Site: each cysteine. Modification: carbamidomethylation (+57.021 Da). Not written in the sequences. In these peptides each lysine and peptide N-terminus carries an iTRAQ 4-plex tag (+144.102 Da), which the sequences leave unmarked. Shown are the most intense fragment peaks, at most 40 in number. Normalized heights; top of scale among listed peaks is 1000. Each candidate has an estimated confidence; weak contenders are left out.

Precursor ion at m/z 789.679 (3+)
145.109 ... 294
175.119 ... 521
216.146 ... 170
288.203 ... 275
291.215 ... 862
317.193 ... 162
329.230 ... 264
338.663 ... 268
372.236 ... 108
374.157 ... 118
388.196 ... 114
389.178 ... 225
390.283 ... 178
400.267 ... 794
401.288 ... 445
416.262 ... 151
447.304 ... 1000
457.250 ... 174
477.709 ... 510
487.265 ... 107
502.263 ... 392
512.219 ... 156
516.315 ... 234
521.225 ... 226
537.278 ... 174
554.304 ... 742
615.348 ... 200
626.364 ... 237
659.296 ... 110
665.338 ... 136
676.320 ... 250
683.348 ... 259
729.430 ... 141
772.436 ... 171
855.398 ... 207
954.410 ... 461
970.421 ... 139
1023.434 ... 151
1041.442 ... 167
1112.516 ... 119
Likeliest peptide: MREDYDSVEQDGDEPGPQR, probability 0.99
Elemental formula: C93[13C]3H147N28[15N]O39S
Calculated mass: 2366.0203 Da
Intensity explained: 43%
Cleavages seen: 9 of 18
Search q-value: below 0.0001
From protein: RNA-binding protein 8A (Rbm8a, Q9CWZ3)
Matched peaks:
  145.109 tag ion
  175.119 y1
  338.663 b4 2+
  457.250 y4
  477.709 b6 2+
  512.219 b7-H2O 2+
  521.225 b7 2+
  537.278 y5-NH3
  554.304 y5
  659.296 b4-NH3
  665.338 y6-H2O
  676.320 b4
  683.348 y6
  855.398 y8
  954.410 b6
  970.421 y9
  1023.434 b7-H2O
  1041.442 b7

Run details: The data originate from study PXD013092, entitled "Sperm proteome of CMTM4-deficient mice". Material from Mus musculus was analysed. Sample conditions: material: sperm; itraq mix: Cmtm4 knockout and wild type. The digest was prepared with trypsin. Which instrument? Q Exactive.